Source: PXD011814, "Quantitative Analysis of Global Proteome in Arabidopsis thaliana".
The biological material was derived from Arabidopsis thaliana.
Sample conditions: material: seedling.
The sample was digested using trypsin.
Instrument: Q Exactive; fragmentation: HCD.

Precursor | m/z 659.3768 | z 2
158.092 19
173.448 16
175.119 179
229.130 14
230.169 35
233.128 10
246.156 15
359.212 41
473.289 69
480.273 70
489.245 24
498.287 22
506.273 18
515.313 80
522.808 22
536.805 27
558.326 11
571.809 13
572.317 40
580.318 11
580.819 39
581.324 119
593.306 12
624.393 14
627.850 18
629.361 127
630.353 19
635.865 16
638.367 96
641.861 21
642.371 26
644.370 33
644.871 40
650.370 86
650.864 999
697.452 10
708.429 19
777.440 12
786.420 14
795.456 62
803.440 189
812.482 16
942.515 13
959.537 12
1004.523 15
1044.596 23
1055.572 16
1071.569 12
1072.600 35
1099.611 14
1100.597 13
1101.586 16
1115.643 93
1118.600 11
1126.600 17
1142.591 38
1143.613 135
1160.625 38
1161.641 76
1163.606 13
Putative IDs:
1. (tmt)-ERPLSPYAR, 0.99
Mods: a TMT 6/10/11-plex tag on the N-terminus
Molecular formula: C56[13C]4H97N16[15N]O16
Precursor mass error: -1.0 ppm
Bonds covered: 6 of 8
Observed mass: 1316.739 Da
Fragment ions: 650.864 is precursor-NH3²⁺; 803.440 is y7; 175.119 is y1; 650.370 is precursor-H2O²⁺; 515.313 is b2; 480.273 is y8²⁺; 795.456 is b5-NH3; 359.212 is b1; 572.317 is b8²⁺; 1072.600 is b7; 230.169 is whole tag; 536.805 is b7²⁺; 489.245 is y4-NH3; 1044.596 is a7; 498.287 is b2-NH3; 158.092 is y1-NH3; 708.429 is b4-NH3; 506.273 is y4; 1126.600 is b8-NH3; 1055.572 is b7-NH3; 812.482 is b5; 246.156 is y2; 786.420 is y7-NH3; 229.130 is y2-NH3; 942.515 is y8-NH3; 959.537 is y8; 593.306 is y5